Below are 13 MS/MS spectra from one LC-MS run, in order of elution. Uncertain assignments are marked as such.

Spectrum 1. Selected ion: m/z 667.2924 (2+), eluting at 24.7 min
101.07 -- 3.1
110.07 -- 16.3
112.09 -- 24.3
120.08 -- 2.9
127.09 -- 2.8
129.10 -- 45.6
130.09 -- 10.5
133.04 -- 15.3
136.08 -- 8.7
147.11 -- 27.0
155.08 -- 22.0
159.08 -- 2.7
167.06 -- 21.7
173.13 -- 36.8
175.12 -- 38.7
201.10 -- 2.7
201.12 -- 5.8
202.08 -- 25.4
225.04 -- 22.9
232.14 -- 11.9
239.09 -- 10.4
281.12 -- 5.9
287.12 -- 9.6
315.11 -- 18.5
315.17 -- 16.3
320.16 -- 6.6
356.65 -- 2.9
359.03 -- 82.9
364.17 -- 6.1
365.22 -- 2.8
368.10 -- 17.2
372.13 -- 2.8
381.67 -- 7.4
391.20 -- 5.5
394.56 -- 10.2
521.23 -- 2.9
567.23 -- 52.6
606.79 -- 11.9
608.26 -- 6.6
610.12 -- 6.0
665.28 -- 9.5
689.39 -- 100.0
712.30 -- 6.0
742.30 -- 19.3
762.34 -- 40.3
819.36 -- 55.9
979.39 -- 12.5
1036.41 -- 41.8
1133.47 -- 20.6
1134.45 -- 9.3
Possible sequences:
  SLPGC(cam)GPGSSSD(cam)R (favoured)
Fragment assignments: 112.09 (imm R-NH3), 133.04 (imm C(cam)), 173.13 (a2), 175.12 (y1), 201.12 (b2), 315.11 (internal PGC(cam)), 372.13 (internal PGC(cam)G), 381.67 (y7^2+), 521.23 (y4), 567.23 (y11^2+), 608.26 (y5), 665.28 (y6), 762.34 (y7), 819.36 (y8), 979.39 (y9), 1036.41 (y10), 1133.47 (y11)

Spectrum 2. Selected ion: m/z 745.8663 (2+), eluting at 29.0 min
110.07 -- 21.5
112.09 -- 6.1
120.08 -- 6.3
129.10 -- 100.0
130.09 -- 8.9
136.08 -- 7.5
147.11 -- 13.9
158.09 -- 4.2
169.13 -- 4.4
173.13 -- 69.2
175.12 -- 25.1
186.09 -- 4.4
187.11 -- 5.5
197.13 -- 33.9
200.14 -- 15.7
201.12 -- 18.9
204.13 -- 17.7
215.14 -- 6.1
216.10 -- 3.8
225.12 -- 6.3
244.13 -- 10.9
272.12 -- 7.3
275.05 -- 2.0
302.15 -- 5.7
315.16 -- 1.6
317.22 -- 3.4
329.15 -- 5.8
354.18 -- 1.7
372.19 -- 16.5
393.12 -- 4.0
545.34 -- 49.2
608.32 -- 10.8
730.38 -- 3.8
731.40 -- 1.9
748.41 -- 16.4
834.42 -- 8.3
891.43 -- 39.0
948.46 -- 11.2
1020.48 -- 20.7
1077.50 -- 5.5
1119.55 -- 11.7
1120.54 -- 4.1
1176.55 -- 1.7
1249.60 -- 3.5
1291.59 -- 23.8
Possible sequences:
  AKD(cam)VEGPEGFQTR (favoured)
Fragment assignments: 112.09 (imm R-NH3), 120.08 (imm F), 158.09 (y1-NH3), 175.12 (y1), 200.14 (b2), 354.18 (b3-H2O), 372.19 (b3), 608.32 (y5), 834.42 (y7), 891.43 (y8), 1020.48 (y9), 1119.55 (y10), 1291.59 (y11)

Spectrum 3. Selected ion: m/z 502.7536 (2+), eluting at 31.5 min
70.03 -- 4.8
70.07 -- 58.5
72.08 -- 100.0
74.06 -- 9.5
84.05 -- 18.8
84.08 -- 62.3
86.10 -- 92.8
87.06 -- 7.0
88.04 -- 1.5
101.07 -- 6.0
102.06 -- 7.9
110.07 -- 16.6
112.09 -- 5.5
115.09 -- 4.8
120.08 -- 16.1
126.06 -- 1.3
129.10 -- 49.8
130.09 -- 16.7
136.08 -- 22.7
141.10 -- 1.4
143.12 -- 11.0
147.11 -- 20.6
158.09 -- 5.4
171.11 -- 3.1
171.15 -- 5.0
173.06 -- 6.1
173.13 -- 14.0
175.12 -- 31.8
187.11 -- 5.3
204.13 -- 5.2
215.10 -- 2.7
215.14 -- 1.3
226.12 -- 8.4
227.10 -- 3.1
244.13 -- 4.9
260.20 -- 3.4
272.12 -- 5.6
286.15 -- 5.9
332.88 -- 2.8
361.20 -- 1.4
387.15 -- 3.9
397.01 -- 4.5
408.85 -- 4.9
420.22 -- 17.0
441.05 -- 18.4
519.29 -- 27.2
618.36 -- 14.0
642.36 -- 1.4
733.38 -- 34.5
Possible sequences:
  N(deam)GVDVVSGTR (secure)
Modifications: deamidation on N1
Elemental formula: C40H69N13O17
Intensity explained: 34%
Fragment assignments: 72.08 (imm V), 74.06 (imm T), 88.04 (a1), 112.09 (imm R-NH3), 158.09 (y1-NH3), 173.06 (b2), 175.12 (y1), 244.13 (a3), 272.12 (b3), 387.15 (b4), 420.22 (y4), 519.29 (y5), 618.36 (y6), 733.38 (y7)

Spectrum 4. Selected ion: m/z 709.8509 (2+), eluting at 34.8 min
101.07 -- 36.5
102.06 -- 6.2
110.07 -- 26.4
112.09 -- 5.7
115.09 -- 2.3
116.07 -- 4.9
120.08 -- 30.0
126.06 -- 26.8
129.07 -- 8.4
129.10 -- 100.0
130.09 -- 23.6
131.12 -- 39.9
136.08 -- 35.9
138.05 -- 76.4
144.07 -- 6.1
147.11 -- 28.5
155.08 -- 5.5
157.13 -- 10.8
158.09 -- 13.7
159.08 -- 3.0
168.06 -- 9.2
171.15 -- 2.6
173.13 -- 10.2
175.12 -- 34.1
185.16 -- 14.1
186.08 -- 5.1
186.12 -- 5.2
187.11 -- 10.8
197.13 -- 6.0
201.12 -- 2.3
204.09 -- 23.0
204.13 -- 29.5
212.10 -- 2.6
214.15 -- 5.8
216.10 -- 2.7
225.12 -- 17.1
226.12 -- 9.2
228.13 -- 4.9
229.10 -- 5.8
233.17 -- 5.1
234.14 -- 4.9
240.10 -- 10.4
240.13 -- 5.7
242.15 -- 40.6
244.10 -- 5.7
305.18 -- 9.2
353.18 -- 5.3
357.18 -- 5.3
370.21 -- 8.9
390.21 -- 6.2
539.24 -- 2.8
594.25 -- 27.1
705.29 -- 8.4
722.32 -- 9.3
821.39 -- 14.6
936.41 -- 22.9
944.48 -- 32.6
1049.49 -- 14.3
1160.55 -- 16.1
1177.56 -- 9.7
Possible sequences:
  LQQLDVQC(cam)ETK(cam) (uncertain)
  LQQLDVQC(cam)E(cam)TK (outside chance)
Fragment assignments (first sequence): 101.07 (imm Q), 102.06 (imm E), 186.12 (y1-H2O), 187.11 (y1-NH3), 204.13 (y1), 214.15 (a2), 225.12 (b2-NH3), 242.15 (b2), 305.18 (y2), 353.18 (b3-NH3), 357.18 (internal QLD), 370.21 (b3), 594.25 (y4), 705.29 (y5-NH3), 722.32 (y5), 821.39 (y6), 936.41 (y7), 1049.49 (y8), 1160.55 (y9-NH3), 1177.56 (y9)

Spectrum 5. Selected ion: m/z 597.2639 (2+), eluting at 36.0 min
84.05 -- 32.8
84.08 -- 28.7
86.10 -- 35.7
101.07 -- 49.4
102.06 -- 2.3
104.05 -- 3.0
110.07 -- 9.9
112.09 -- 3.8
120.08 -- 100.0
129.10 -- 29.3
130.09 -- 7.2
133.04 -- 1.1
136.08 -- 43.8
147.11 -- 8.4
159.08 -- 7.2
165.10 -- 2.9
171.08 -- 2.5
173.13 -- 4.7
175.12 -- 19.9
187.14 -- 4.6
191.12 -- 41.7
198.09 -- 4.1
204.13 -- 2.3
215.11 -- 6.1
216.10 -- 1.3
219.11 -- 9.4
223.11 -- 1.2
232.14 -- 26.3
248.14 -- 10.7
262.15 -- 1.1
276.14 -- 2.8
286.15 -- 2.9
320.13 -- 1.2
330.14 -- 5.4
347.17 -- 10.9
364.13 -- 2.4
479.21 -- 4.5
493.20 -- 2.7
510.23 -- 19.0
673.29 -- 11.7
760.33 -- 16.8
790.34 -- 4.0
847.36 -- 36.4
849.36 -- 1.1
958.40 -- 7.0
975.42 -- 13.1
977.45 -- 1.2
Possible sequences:
  AFQSSYYD(cam)R (favoured)
Fragment assignments: 84.05 (imm Q-NH3), 101.07 (imm Q), 112.09 (imm R-NH3), 120.08 (imm F), 136.08 (imm Y), 175.12 (y1), 191.12 (a2), 198.09 (internal QS-H2O), 216.10 (internal QS), 219.11 (b2), 248.14 (internal FQ-CO), 276.14 (internal FQ), 347.17 (b3), 479.21 (y7-H2O^2+), 493.20 (y3-NH3), 510.23 (y3), 673.29 (y4), 760.33 (y5), 847.36 (b7), 958.40 (y7-NH3), 975.42 (y7)

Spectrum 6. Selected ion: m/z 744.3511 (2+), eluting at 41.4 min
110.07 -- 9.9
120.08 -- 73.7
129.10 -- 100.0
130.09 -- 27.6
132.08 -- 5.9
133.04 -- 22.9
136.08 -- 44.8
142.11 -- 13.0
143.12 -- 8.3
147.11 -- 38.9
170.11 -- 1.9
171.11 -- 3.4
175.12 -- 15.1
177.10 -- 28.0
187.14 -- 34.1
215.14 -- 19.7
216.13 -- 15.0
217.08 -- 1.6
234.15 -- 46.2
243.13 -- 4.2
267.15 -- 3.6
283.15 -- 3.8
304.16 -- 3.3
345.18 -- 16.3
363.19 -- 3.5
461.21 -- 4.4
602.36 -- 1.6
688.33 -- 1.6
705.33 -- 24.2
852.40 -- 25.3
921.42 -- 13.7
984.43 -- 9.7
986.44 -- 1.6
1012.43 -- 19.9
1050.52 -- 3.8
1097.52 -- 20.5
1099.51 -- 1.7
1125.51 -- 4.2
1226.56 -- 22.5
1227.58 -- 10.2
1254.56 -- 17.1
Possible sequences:
  FTRNE(cam)FC(cam)LESK (outside chance)
  (cam)-FTRNEFC(cam)LESK (outside chance)
Fragment assignments (first sequence): 120.08 (imm F), 129.10 (y1-H2O), 130.09 (y1-NH3), 133.04 (imm C(cam)), 147.11 (y1), 215.14 (internal LE-CO), 216.13 (y2-H2O), 217.08 (internal ES), 234.15 (y2), 243.13 (internal LE), 345.18 (y3-H2O), 363.19 (y3), 705.33 (b5), 852.40 (b6), 984.43 (a7), 1012.43 (b7), 1097.52 (a8), 1125.51 (b8), 1226.56 (a9), 1254.56 (b9)

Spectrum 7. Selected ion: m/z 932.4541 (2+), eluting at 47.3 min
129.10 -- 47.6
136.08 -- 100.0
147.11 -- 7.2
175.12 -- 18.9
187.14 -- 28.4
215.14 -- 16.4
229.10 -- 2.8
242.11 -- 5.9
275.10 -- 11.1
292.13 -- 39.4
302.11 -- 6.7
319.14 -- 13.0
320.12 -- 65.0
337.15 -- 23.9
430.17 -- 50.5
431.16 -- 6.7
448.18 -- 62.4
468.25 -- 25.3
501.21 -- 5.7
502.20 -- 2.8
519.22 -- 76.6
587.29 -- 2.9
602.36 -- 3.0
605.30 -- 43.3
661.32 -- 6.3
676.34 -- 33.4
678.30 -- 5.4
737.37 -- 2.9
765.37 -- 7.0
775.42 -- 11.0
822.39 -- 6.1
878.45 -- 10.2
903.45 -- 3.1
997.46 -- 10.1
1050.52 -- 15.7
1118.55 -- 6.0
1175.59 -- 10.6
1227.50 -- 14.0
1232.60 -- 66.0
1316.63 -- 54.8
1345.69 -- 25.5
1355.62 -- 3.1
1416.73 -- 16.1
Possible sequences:
  (fo)-QYQALGGGANTVAHGYTK (probable)
Modifications: formylation on the N-terminus
Elemental formula: C81H122N24O27
Intensity explained: 72%
Protein match: Aquaporin PIP1-1 (PIP1-1, P61837)
Fragment assignments: 129.10 (y1-H2O), 136.08 (imm Y), 147.11 (y1), 292.13 (a2), 302.11 (b2-H2O), 320.12 (b2), 430.17 (b3-H2O), 448.18 (b3), 468.25 (y4), 501.21 (b4-H2O), 519.22 (b4), 587.29 (y5-H2O), 605.30 (y5), 676.34 (y6), 775.42 (y7), 1118.55 (y11), 1175.59 (y12), 1232.60 (y13), 1345.69 (y14), 1416.73 (y15)

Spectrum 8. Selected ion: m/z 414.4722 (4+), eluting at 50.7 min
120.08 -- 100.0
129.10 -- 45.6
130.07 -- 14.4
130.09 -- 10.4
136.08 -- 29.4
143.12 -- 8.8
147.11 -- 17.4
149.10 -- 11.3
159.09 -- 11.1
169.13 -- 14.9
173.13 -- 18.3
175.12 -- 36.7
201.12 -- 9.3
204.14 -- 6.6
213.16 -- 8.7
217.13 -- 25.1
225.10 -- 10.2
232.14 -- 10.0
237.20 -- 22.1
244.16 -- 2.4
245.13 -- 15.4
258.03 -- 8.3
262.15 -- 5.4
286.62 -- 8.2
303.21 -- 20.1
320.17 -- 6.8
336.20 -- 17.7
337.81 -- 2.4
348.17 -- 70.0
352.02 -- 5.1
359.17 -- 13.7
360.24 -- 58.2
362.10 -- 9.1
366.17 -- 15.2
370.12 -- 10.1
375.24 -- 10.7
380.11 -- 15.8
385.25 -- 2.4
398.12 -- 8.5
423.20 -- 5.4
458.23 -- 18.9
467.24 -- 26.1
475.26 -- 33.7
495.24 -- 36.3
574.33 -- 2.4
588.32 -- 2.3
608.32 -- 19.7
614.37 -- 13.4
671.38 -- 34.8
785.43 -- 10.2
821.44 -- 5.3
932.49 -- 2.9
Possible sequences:
  EVHFLPFNPVD(cam)KR (uncertain)
  EVHFLPFNPVDK(cam)R (outside chance)
Fragment assignments (first sequence): 120.08 (imm F), 159.09 (y3^3+), 175.12 (y1), 201.12 (a2), 217.13 (internal PF-CO), 245.13 (internal PF), 303.21 (y2), 336.20 (y5^2+), 348.17 (b3-H2O), 359.17 (internal PFN), 366.17 (b3), 458.23 (y3-NH3), 475.26 (y3), 495.24 (b4-H2O), 574.33 (y4), 608.32 (b5-H2O), 671.38 (y5), 785.43 (y6), 932.49 (y7)

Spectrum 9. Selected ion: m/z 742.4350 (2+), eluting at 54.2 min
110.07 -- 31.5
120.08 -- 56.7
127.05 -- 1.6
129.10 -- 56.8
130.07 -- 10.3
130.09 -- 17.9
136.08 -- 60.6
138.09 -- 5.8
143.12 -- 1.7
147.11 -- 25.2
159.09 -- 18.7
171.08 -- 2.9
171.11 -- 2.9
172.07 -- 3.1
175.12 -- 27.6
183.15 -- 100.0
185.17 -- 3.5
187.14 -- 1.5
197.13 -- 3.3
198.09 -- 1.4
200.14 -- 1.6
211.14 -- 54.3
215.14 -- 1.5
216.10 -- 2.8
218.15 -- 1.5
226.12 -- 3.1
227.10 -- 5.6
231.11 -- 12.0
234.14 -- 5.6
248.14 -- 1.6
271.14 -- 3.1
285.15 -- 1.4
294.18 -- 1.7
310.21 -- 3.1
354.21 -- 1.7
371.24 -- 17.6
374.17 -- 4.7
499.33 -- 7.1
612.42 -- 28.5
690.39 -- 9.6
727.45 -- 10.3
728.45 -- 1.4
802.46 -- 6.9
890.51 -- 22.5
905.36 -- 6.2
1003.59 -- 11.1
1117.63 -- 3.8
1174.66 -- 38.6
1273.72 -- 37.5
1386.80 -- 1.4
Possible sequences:
  PIVGNLYDIKPVR (secure)
Modifications: none
Elemental formula: C69H114N18O18
Intensity explained: 59%
Fragment assignments: 136.08 (imm Y), 172.07 (internal GN), 175.12 (y1), 183.15 (a2), 197.13 (internal PV), 211.14 (b2), 271.14 (internal VGN), 285.15 (internal GNL), 310.21 (b3), 354.21 (y3-NH3), 371.24 (y3), 499.33 (y4), 612.42 (y5), 727.45 (y6), 890.51 (y7), 1003.59 (y8), 1117.63 (y9), 1174.66 (y10), 1273.72 (y11), 1386.80 (y12)

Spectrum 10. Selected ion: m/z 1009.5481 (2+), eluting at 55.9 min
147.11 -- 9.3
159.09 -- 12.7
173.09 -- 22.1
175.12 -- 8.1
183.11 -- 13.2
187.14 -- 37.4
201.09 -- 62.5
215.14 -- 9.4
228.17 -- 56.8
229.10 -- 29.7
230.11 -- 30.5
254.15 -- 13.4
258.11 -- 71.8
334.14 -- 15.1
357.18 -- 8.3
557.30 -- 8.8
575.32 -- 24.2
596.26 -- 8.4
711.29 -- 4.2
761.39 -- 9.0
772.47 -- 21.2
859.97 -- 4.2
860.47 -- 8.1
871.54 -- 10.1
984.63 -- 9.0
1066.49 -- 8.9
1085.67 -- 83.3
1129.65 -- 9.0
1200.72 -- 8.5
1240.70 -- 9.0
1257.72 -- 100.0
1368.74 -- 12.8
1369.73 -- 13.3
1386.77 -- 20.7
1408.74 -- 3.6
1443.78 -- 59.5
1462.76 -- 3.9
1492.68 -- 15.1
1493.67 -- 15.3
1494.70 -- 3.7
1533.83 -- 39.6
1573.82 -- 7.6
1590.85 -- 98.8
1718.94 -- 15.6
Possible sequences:
  AEVKFE(cam)GDTLVNRIELK (favoured)
Fragment assignments: 147.11 (y1), 173.09 (a2), 187.14 (internal TL-CO), 201.09 (b2), 215.14 (internal TL), 228.17 (internal VK), 557.30 (b5-H2O), 575.32 (b5), 761.39 (b6), 772.47 (y6), 859.97 (y14^2+), 860.47 (y14^2+ isotope), 871.54 (y7), 984.63 (y8), 1085.67 (y9), 1240.70 (y11-NH3), 1257.72 (y11), 1443.78 (y12), 1573.82 (y13-NH3), 1590.85 (y13), 1718.94 (y14)

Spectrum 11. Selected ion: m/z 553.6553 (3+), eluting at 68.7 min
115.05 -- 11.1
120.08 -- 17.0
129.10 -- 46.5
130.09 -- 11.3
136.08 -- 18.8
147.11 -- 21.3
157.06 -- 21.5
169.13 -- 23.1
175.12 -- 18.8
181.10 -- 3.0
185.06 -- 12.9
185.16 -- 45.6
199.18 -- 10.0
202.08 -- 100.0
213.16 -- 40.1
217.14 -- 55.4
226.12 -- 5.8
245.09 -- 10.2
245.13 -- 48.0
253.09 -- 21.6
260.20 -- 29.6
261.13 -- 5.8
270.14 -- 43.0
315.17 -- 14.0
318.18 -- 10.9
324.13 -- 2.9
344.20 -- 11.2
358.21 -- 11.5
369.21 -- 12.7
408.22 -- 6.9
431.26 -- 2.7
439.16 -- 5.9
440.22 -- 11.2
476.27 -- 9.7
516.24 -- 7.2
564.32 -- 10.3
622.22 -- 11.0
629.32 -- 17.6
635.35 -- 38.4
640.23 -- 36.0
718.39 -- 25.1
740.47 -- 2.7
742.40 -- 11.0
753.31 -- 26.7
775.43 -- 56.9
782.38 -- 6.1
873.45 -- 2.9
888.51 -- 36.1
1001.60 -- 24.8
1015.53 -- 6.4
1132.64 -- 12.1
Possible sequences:
  SNIVIMLIGNKTDLK (secure)
Modifications: none
Elemental formula: C73H131N19O22S
Intensity explained: 38%
Specificity: one end was not made by the enzyme
Fragment assignments: 129.10 (y1-H2O), 130.09 (y1-NH3), 147.11 (y1), 185.06 (b2-NH3), 202.08 (b2), 260.20 (y2), 315.17 (b3), 344.20 (internal VIM), 358.21 (internal IML), 476.27 (y4), 775.43 (y7), 888.51 (y8), 1001.60 (y9), 1132.64 (y10)

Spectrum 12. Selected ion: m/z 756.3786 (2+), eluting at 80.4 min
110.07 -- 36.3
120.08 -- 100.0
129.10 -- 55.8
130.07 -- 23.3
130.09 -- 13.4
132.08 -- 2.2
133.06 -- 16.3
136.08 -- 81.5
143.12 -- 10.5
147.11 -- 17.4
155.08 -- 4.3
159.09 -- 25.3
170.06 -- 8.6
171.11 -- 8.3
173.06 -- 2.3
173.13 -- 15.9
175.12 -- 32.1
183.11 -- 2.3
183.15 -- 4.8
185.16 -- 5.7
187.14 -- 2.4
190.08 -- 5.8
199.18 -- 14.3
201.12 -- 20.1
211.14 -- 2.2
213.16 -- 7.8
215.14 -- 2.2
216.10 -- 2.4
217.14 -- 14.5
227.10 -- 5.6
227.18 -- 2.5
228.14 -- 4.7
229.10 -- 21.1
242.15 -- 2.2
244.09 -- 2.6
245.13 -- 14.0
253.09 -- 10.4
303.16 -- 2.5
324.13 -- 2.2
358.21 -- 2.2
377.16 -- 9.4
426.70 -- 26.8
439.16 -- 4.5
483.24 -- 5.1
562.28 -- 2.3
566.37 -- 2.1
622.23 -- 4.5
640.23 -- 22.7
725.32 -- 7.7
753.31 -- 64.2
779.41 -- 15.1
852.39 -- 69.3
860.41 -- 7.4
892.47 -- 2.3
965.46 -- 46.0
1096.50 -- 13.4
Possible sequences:
  DHADSNIVIMLIGN (secure)
Modifications: none
Elemental formula: C64H106N18O22S
Intensity explained: 39%
Specificity: one end was not made by the enzyme
Fragment assignments: 110.07 (imm H), 133.06 (y1), 173.06 (y2-NH3), 190.08 (y2), 253.09 (b2), 303.16 (y3), 324.13 (b3), 358.21 (internal IML), 377.16 (b7^2+), 426.70 (b8^2+), 439.16 (b4), 483.24 (b9^2+), 622.23 (b6-H2O), 640.23 (b6), 725.32 (a7), 753.31 (b7), 852.39 (b8), 965.46 (b9), 1096.50 (b10)

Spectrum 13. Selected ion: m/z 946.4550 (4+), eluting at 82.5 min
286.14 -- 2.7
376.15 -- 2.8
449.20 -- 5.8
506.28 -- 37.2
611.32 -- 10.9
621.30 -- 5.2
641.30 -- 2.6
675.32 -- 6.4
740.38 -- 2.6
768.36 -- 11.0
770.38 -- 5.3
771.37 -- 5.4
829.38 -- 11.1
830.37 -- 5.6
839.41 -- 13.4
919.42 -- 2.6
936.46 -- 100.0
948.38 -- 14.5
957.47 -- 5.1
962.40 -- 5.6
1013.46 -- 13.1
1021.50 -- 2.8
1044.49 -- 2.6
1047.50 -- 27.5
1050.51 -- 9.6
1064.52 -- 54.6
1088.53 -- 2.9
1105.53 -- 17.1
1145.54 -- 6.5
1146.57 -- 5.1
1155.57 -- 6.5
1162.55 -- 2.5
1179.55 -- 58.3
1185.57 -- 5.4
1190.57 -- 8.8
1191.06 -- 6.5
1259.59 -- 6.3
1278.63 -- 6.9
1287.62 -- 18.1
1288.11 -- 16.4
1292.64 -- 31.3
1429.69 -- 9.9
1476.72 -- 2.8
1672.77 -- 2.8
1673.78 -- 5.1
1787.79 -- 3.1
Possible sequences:
  YGLDGNTIDFIGHAVALHTN(deam)DQHLDQPAFDTVMR (probable)
  YGLDGNTIDFIGHAVALHTNDQ(deam)HLDQPAFDTVMR (outside chance)
Modifications: deamidation on N20
Elemental formula: C166H248N46O54S
Intensity explained: 74%
Protein match: Guanosine nucleotide diphosphate dissociation inhibitor 2 (GDI2, O24653)
Fragment assignments (first sequence): 286.14 (internal GLD), 449.20 (b4), 506.28 (y4), 621.30 (y5), 768.36 (y6), 770.38 (y20^3+), 839.41 (y7), 919.42 (y8-NH3), 936.46 (y8), 1013.46 (y17^2+), 1021.50 (y27^3+), 1047.50 (y9-NH3), 1064.52 (y9), 1105.53 (y19^2+), 1179.55 (y10), 1190.57 (y21^2+), 1287.62 (y23^2+), 1292.64 (y11), 1429.69 (y12), 1672.77 (y14), 1673.78 (y14 isotope), 1787.79 (y15)

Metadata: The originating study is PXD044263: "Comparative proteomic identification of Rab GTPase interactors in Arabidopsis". The sample was obtained from Arabidopsis thaliana. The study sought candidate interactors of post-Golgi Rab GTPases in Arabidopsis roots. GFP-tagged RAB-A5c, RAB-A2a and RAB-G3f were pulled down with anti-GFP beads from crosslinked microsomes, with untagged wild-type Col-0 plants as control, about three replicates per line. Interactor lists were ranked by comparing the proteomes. The sample: strain: Col-0; material: roots; treatment: naphthyl acetic acid; dose: 5 µM; time: 3 days after treatment (17 days growth); medium: 0.3x Murashige and Skoog, 1% sucrose, liquid; extract: anti-GFP co-immunoprecipitation of crosslinked microsomes. Enzyme: trypsin. The instrument in this experiment was Q Exactive.